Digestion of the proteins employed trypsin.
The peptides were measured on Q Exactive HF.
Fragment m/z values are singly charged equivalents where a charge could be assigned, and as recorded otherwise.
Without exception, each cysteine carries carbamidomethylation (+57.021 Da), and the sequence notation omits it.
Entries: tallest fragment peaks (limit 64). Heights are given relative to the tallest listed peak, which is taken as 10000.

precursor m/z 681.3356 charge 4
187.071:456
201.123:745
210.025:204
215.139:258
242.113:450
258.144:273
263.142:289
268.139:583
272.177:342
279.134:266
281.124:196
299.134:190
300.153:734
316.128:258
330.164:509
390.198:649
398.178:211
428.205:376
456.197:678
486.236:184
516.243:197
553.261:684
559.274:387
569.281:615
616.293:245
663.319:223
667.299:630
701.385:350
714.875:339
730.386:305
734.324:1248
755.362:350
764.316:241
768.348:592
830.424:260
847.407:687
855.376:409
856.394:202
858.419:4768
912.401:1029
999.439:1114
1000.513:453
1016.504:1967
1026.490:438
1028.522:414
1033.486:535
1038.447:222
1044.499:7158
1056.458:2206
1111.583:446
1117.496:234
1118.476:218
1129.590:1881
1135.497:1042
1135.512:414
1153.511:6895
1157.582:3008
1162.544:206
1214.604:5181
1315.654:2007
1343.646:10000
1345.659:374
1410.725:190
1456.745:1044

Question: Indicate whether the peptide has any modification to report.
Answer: Yes, this peptide carries cyclisation to pyroglutamate on the N-terminus.

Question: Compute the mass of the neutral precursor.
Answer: The calculation (m/z − 1.00728) × 4 returns 2721.313 Da.

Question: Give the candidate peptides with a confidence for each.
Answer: [Gln->pyro-Glu]-QRPGHGLEWIGEILPGSGSTNYNEK [99%]

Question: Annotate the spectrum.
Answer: {"1343.646": "b12", "1044.499": "b9", "1153.511": "y11", "1214.604": "b11", "858.419": "b8", "1157.582": "b10", "1056.458": "y10", "1315.654": "a12", "1016.504": "a9", "1129.590": "a10", "999.439": "y9", "1135.497": "y11-H2O", "912.401": "y8", "300.153": "int. GLE", "553.261": "y4", "390.198": "y3", "667.299": "y5", "768.348": "y6", "268.139": "b2", "187.071": "int. GE", "242.113": "int. PGS", "1026.490": "b9-H2O", "1028.522": "b20++", "855.376": "y7", "559.274": "b5", "258.144": "y2-H2O", "830.424": "a8", "316.128": "int. EW", "616.293": "b6", "663.319": "b12-H2O++", "1038.447": "y10-H2O", "299.134": "int. PGSG", "486.236": "int. GLEW"}

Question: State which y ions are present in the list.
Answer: y3, y4, y5, y6, y7, y8, y9, y10 and y11.

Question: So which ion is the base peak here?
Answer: That's b12 at m/z 1343.646, in other words the first 12 residues (QRPGHGLEWIGE), charge 1+.